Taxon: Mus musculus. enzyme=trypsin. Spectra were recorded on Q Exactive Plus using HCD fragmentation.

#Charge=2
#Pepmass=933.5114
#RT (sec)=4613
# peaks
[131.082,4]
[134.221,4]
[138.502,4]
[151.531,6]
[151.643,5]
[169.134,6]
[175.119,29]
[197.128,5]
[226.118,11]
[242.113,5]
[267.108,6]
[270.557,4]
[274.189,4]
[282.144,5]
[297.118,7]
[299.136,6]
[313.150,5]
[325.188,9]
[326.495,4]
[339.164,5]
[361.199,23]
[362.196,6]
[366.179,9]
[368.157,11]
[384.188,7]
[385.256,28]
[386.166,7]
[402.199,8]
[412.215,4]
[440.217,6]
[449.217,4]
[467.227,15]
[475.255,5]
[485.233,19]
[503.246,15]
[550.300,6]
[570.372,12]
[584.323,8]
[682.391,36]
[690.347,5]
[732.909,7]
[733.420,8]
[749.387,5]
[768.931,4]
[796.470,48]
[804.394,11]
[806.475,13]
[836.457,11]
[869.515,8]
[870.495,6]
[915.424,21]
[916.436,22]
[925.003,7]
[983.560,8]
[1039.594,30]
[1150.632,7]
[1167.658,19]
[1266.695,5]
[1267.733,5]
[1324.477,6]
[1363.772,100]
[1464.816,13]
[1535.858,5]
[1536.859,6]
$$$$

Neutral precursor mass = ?
The calculation (m/z − 1.00728) × 2 returns 1865.008 Da.

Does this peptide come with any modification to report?
No modification to report.

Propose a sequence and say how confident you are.
GSVSATPVQGSVPEGKPIR
Confidence: 0.99
Lower-ranked matches: none

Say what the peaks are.
1363.772 is y13, 796.470 is y7, 682.391 is y13(2+), 1039.594 is y10, 175.119 is y1, 385.256 is y3, 485.233 is b6-H2O, 1167.658 is y11, 503.246 is b6, 1464.816 is y14, 570.372 is y5, 226.118 is b3-H2O, 325.188 is internal PVQ, 584.323 is y11(2+), 402.199 is b5, 732.909 is y14(2+), 925.003 is p-NH3(2+), 1150.632 is y11-NH3, 384.188 is b5-H2O, 1536.859 is y15 M+1, 169.134 is internal PV-CO, 475.255 is a6, 197.128 is internal PV, 313.150 is b4-H2O, 1535.858 is y15

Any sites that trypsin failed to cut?
No site was missed.

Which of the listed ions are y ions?
y1, y3, y5, y7, y10, y11, y13, y14 and y15.

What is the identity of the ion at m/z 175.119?
The peak at m/z 175.119 is y1: the last residue (R), charge 1+.

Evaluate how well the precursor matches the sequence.
Since the calculated m/z is 933.5076, the error works out to +4.1 ppm.